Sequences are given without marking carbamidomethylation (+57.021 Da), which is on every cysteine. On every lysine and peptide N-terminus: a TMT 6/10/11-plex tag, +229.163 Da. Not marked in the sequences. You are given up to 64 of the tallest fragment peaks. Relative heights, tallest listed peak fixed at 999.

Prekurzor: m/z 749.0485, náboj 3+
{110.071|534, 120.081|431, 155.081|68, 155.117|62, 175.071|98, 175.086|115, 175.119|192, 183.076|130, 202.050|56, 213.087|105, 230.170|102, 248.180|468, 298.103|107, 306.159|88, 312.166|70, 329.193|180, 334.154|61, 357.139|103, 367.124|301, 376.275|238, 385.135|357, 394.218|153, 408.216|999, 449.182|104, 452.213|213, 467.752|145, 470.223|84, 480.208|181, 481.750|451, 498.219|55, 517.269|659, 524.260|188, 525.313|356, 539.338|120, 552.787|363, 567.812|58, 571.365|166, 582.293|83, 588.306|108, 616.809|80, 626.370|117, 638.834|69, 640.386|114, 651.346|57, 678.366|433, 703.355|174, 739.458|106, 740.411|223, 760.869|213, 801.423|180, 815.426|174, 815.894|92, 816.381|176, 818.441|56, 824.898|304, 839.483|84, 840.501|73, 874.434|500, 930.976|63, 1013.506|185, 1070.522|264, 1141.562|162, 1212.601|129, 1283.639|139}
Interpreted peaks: imm(H) at 110.071; imm(F) at 120.081; int GP at 155.081; y1 at 175.119; int PD at 213.087; whole tag at 230.170; y3-NH3 at 312.166; y3 at 329.193; b5++ at 408.216; b6++ at 481.750; b7++ at 517.269; y5 at 525.313; b8++ at 552.787; b9++ at 588.306; b4 at 678.366; y7 at 801.423; b5 at 815.426; y9 at 1013.506; y10 at 1070.522; y11 at 1141.562; y12 at 1212.601; y13 at 1283.639
Interpretation: GYLDHFAAAGPDFEPVPGR 0.99
Chemical formula: C101[13C]4H150N25[15N]O29; Explained intensity: 50%; Backbone bonds with an ion: 11 of 18; Organism: Oceanidesulfovibrio marinus; Neutral mass: 2244.124 Da

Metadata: The sample material stems from Oceanidesulfovibrio marinus. The sample: run type: fraction series; strain: CS1; material: cells. Digestion was done with trypsin. Recorded with HCD fragmentation (instrument: Q Exactive Plus).